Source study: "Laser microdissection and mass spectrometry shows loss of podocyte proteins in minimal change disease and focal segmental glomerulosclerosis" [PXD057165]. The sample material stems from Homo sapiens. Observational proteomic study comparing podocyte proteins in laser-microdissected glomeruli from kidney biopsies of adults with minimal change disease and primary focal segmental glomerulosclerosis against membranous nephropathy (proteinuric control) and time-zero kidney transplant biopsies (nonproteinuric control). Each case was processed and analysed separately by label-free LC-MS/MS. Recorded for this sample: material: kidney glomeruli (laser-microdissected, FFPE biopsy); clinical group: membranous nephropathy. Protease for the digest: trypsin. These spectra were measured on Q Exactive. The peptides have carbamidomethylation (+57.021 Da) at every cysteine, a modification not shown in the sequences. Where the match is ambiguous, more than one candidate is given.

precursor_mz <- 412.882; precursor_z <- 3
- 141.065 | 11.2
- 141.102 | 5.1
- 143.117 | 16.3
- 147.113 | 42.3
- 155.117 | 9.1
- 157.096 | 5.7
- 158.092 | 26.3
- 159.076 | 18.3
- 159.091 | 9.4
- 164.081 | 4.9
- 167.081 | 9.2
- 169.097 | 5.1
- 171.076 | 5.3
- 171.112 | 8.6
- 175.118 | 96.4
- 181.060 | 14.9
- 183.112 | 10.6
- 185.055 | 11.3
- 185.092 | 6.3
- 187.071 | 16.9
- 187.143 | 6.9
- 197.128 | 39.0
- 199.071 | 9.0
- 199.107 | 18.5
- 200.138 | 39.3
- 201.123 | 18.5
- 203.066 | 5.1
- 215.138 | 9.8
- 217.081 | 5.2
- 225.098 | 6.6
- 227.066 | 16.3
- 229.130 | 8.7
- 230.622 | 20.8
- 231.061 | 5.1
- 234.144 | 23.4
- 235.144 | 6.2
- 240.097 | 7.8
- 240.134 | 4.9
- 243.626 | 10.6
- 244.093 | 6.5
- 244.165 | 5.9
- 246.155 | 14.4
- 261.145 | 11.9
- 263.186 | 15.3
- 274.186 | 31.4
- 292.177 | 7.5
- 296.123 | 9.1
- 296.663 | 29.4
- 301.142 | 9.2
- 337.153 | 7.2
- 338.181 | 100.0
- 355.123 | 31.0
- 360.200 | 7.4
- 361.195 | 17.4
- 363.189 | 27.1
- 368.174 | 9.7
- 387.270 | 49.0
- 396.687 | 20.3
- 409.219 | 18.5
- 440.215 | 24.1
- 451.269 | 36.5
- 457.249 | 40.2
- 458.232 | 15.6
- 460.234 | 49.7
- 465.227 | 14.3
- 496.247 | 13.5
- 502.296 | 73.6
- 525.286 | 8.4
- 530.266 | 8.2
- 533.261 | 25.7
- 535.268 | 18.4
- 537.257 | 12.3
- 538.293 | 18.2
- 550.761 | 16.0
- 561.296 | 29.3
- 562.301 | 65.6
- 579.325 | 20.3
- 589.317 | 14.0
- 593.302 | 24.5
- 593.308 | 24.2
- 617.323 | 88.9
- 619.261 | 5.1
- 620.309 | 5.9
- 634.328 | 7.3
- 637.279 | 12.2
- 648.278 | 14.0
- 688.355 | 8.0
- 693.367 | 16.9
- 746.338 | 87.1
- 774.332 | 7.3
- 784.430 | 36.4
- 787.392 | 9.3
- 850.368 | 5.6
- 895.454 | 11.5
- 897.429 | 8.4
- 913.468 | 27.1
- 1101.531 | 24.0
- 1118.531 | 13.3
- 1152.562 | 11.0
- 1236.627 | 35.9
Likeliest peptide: [+26.0157]-HKQEADDIVR
Reliability: 80%
Other candidates: none close
Observed mass: 1235.624 Da
Interpreted peaks: 158.092 y1-NH3, 164.081 b1, 175.118 y1, 274.186 y2, 292.177 b2, 368.174 b6 2+, 387.270 y3, 502.296 y4, 617.323 y5, 620.309 b5, 688.355 y6, 850.368 b7, 1236.627 parent